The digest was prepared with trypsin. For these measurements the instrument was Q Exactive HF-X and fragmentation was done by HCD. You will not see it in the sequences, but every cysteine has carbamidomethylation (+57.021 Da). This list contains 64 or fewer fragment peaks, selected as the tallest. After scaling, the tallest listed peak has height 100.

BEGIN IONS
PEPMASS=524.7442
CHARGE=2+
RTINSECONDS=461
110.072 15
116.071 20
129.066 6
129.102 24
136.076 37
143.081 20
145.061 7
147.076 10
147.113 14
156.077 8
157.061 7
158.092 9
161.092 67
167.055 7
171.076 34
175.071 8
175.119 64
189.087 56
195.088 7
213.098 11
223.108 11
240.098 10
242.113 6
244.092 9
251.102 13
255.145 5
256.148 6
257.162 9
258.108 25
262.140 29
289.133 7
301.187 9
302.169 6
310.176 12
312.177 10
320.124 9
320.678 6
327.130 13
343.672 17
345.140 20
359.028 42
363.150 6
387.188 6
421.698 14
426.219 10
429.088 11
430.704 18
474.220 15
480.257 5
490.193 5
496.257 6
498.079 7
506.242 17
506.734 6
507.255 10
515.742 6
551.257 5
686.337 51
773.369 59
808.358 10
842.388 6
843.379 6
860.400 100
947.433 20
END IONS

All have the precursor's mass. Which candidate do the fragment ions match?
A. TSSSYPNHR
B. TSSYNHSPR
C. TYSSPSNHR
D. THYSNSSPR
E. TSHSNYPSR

A, peptide TSSSYPNHR. Ion matches (b and y): 14 for A, 9 for B, 5 for C, 3 for D and 6 for E.

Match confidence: confident, 99%
Ion assignments: 175.12 y1 | 312.18 y2 | 426.22 y3 | 262.14 y4++ | 686.34 y5 | 343.67 y5++ | 773.37 y6 | 387.19 y6++ | 860.40 y7 | 430.70 y7++ | 947.43 y8 | 474.22 y8++ | 189.09 b2 | 363.15 b4 | 158.09 y1-NH3 | 506.24 y4-NH3 | 842.39 y7-H2O | 843.38 y7-NH3 | 421.70 y7-H2O++ | 171.08 b2-H2O | 258.11 b3-H2O | 345.14 b4-H2O | 161.09 a2 | 515.74 prec-H2O++ | 147.08 int SS-CO | 157.06 int SS-H2O | 175.07 int SS | 223.11 int SY-CO | 251.10 int SY | 110.07 immonium H | 136.08 immonium Y